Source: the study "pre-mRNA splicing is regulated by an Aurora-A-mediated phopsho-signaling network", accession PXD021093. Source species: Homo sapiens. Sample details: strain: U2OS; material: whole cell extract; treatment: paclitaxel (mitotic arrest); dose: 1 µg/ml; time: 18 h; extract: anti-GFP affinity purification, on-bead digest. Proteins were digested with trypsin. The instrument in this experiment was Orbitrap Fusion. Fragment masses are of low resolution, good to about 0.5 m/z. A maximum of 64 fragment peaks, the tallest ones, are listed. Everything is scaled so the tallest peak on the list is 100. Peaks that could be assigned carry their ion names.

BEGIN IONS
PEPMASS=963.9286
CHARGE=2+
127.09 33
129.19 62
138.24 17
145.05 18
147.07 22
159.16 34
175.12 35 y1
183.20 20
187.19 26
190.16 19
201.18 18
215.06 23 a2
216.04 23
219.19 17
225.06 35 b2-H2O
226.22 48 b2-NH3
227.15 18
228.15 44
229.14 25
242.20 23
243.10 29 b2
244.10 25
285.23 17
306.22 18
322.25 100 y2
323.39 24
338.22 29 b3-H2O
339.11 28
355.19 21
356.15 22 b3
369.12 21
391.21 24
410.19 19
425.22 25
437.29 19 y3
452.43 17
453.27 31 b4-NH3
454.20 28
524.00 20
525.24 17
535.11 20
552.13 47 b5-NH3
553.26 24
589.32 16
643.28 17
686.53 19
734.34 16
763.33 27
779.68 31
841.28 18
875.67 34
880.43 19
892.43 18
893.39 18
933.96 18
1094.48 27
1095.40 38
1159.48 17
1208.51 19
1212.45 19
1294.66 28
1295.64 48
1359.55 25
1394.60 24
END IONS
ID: QNLNVSLSDEM(ox)NEDFR
How sure: probable
Molecular formula: C78H123N23O32S; Theoretical neutral mass: 1925.8425 Da; Precursor error: +0.1 ppm; Bonds covered: 5 of 15; Source protein: Centrosomal protein of 192 kDa (CEP192, Q8TEP8); Taxon: Homo sapiens; Measured neutral mass: 1925.843 Da